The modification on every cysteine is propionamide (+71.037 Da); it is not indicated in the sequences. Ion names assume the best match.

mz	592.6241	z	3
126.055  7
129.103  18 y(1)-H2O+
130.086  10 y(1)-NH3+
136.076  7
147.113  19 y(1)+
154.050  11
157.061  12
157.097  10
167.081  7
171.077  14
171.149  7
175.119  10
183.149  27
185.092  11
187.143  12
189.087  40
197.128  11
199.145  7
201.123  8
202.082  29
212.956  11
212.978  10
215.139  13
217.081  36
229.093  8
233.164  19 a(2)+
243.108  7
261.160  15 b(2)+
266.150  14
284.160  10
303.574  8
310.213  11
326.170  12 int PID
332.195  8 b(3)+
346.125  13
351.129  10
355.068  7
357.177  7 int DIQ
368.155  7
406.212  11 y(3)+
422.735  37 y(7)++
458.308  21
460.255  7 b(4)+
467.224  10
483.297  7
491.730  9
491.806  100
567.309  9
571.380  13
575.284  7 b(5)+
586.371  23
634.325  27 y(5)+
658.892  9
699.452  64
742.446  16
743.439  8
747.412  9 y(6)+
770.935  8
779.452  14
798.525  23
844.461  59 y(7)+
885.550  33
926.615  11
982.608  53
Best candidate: IFAQDGDGQPIDIQMK (confidence 99%)
Elemental formula: C77H122N20O26S
Precursor error: -3.1 ppm
Intensity explained: 25%
From protein: Filamin B (FLNB, E1BKX7)
Organism: Bos taurus
Measured neutral mass: 1774.850 Da

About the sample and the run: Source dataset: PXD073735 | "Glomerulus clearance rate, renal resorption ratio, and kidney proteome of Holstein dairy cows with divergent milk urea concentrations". Derived from Bos taurus. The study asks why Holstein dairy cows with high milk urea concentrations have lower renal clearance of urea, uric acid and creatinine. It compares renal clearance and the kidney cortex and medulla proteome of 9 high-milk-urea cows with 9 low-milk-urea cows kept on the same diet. Recorded for this sample: strain: German Holstein; material: kidney cortex and medulla; medium: total mixed ration, 15% crude protein. The protease used was trypsin. Instrument of acquisition: Q Exactive HF.